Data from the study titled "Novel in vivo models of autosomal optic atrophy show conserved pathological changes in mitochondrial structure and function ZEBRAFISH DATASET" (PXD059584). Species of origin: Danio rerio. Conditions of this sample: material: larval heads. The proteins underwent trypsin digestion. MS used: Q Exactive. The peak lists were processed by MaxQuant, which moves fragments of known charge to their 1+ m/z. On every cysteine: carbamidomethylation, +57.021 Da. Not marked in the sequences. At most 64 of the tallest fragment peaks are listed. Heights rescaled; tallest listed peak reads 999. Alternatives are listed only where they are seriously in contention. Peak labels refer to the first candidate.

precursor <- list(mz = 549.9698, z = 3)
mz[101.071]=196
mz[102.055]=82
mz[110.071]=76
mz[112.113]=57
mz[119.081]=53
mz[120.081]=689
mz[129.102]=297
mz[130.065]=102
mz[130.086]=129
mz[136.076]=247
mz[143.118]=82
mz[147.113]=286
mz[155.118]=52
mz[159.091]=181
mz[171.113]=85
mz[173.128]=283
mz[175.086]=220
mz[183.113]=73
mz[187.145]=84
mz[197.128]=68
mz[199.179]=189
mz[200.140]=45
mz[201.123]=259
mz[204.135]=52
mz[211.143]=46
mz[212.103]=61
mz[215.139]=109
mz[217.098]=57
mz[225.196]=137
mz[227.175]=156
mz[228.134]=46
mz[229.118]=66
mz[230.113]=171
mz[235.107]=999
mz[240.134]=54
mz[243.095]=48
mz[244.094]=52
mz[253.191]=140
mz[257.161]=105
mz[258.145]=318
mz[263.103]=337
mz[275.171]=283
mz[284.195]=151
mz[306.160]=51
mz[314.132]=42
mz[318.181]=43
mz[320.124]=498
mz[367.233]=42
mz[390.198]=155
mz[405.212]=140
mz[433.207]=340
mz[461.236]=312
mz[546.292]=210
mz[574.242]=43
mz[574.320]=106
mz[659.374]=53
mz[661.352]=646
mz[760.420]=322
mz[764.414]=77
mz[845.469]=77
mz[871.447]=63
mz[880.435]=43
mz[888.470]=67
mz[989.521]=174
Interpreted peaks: {"y(1)": 147.11, "y(2)": 275.17, "y(3)": 390.20, "y(4)": 461.24, "y(5)": 574.32, "y(6)": 661.35, "y(9)": 989.52, "b(2)": 263.10, "b(3)": 320.12, "b(4)": 433.21, "b(5)": 546.29, "b(6)": 659.37, "b(7)": 760.42, "y(1)-H2O": 129.10, "y(1)-NH3": 130.09, "y(2)-H2O": 257.16, "y(2)-NH3": 258.15, "a(2)": 235.11, "a(4)": 405.21, "internal-GL-CO": 143.12, "internal-GL": 171.11, "internal-SL-CO": 173.13, "internal-SL-H2O": 183.11, "internal-IT-CO": 187.15, "internal-IT-H2O": 197.13, "internal-LI-CO": 199.18, "internal-QV-CO": 200.14, "internal-SL": 201.12, "internal-TQ-H2O": 212.10, "internal-IT": 215.14, "internal-LI": 227.18, "internal-QV": 228.13, "internal-TQ": 230.11, "internal-DQ": 244.09, "internal-GLI": 284.20, "internal-FGL": 318.18, "imm(Q)": 101.07, "imm(F)": 120.08}
Candidates, best first:
- DFGLIITQVSLADQK - 99%
Mods: none; Formula: C74H122N18O24; Matched intensity: 80%; Source protein: Activated leukocyte cell adhesion molecule b (alcamb, F1QE54); Location: 86-100; Protein's organism: Danio rerio; Neutral mass: 1646.888 Da; Order not fixed by the main ion series: D1-F2, Q8-V9